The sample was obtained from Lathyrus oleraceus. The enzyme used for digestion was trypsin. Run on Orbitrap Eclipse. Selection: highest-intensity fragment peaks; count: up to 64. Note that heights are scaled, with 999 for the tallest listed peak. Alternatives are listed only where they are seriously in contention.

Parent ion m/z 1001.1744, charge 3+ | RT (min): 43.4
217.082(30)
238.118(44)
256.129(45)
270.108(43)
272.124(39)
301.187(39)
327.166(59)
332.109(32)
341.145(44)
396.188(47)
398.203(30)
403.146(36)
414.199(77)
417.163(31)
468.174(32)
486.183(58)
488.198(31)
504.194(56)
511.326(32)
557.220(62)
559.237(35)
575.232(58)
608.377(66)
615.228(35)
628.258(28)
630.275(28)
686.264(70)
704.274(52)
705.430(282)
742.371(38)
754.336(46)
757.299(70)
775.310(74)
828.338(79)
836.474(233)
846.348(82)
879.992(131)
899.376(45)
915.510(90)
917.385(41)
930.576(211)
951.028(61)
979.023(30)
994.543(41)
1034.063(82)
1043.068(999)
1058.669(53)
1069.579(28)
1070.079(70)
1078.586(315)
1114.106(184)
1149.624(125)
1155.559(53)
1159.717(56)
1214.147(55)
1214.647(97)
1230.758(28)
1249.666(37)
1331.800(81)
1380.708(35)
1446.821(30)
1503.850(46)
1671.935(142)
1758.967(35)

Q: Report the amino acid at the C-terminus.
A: Lysine, written K.

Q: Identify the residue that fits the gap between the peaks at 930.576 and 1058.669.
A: That is a gap of 128.093, so it matches lysine (K) (residue mass 128.095).

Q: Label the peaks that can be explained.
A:
- internal-SE, 217.082
- internal-APS-18, 238.118
- internal-APS, 256.129
- b3-18, 270.108
- internal-AEA, 272.124
- y3, 301.187
- internal-AAPS, 327.166
- internal-SED, 332.109
- internal-PAGD, 341.145
- b4, 403.146
- internal-PSAAS, 414.199
- internal-EDTA, 417.163
- b5-18, 486.183
- b5, 504.194
- y5, 511.326
- b6-18, 557.220
- b6, 575.232
- y6, 608.377
- b7-18, 686.264
- b7, 704.274
- y7, 705.430
- b8-18, 757.299
- b8, 775.310
- b9-18, 828.338
- y17(2+), 836.474
- b9, 846.348
- y18(2+), 879.992
- b10-18, 899.376
- y19(2+), 915.510
- b10, 917.385
- y9, 930.576
- y20(2+), 951.028
- y21(2+), 994.543
- y22-18(2+), 1034.063
- y22(2+), 1043.068
- y10, 1058.669
- y23-18(2+), 1069.579
- y23-17(2+), 1070.079
- y23(2+), 1078.586
- y24(2+), 1114.106
- y25(2+), 1149.624
- y11, 1159.717
- y26(2+), 1214.147
- y26(2+) M+1, 1214.647
- y12, 1230.758
- y27(2+), 1249.666
- y13, 1331.800
- y14, 1446.821
- y15, 1503.850
- y17, 1671.935
- y18, 1758.967

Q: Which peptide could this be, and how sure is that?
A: ASEDTAEAAAPSAASPAGDTATKPKPPPIGPK (confidence 99%)

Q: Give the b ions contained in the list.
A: b4, b5, b6, b7, b8, b9 and b10.

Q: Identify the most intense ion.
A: The signal at m/z 1043.068 is annotated y22(2+): the last 22 residues (PSAASPAGDTATKPKPPPIGPK), charge 2+.

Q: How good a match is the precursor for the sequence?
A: Theory gives m/z 1001.1753; the error is then -0.9 ppm.